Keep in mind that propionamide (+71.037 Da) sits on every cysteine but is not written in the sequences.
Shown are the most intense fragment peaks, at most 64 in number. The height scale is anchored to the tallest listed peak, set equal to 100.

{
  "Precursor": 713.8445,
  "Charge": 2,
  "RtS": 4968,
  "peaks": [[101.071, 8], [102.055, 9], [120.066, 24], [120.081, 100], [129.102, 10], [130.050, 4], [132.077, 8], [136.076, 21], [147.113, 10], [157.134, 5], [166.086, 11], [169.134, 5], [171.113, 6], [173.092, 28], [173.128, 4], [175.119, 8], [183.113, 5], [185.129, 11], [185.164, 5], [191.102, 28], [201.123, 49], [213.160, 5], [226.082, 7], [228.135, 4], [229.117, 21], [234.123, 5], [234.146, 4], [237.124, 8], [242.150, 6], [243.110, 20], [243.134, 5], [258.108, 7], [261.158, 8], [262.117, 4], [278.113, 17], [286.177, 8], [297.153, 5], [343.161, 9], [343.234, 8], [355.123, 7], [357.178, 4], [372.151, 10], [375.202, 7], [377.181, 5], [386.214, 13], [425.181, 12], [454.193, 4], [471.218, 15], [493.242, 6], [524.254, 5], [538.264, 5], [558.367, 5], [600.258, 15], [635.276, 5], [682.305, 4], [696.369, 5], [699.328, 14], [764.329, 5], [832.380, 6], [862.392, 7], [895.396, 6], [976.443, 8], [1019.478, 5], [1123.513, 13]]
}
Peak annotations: imm Q = 101.071, y1-H2O+ = 102.055, y1+ = 120.066, imm F = 120.081, imm Y = 136.076, internal LA-CO = 157.134, y2-H2O+ = 173.092, internal LA = 185.129, y2+ = 191.102, a2+ = 201.123, internal IN = 228.135, b2+ = 229.117, internal NF-CO = 234.123, internal NQ = 243.110, internal QE = 258.108, internal FL = 261.158, internal NF = 262.117, internal YN = 278.113, y3-H2O+ = 286.177, b3+ = 343.161, internal QEV = 357.178, internal NQE = 372.151, internal NFL = 375.202, internal VYN = 377.181, internal YNF = 425.181, b4-NH3+ = 454.193, b4+ = 471.218, internal YNFL = 538.264, b5+ = 600.258, b6-NH3+ = 682.305, b6+ = 699.328, b7+ = 862.392, b8+ = 976.443, b9+ = 1123.513
Peptide: DINQEVYNFLAT - very strong
Modified residues: none
Calculated mass: 1425.6776 Da
Explained intensity: 73%
Protein match: Aconitate hydratase, mitochondrial (ACO2, P20004)
Peptide ends: one end was not made by the enzyme

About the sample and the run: Organism of origin: Bos taurus. Sample conditions: strain: German Holstein; material: kidney cortex and medulla; medium: total mixed ration, 15% crude protein. Proteolytic enzyme: trypsin. Analysis was carried out on Q Exactive HF.